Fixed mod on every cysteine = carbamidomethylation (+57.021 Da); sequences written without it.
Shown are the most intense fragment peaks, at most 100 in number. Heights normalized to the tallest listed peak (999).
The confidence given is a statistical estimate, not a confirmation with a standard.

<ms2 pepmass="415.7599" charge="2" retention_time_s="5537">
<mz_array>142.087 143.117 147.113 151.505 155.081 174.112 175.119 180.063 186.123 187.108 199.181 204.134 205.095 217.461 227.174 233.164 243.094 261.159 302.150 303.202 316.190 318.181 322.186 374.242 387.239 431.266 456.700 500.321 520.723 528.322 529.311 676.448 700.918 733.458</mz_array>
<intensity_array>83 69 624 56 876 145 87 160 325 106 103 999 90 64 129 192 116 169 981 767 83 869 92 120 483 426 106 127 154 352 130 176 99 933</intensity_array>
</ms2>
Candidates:
#1 PGFILVGK (confidence 99%)
Modified residues: none; Calculated mass: 829.5062 Da; Error: -1.1 ppm; Bond coverage: 6 of 7; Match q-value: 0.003; From protein: DNA-directed RNA polymerase subunit beta (rpoB, Q6MJ09); Residues: 901-908; Precursor neutral mass: 829.505 Da
What each peak is: {"y1": 147.11, "b2": 155.08, "y2-H2O": 186.12, "y2-NH3": 187.11, "internal IL-CO": 199.18, "y2": 204.13, "internal GF": 205.10, "internal IL": 227.17, "internal FI-CO": 233.16, "internal FI": 261.16, "b3": 302.15, "y3": 303.20, "internal GFI": 318.18, "internal FIL": 374.24, "internal GFIL": 431.27, "a5": 500.32, "b5": 528.32, "y7": 733.46}

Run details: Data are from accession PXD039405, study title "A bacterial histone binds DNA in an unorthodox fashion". The sample: organism: Bdellovibrio bacteriovorus; material: cells; extract: whole cell extract; method: Q Exactive, HCD, 120 min gradient. enzyme=trypsin. MS/MS fragmentation: HCD.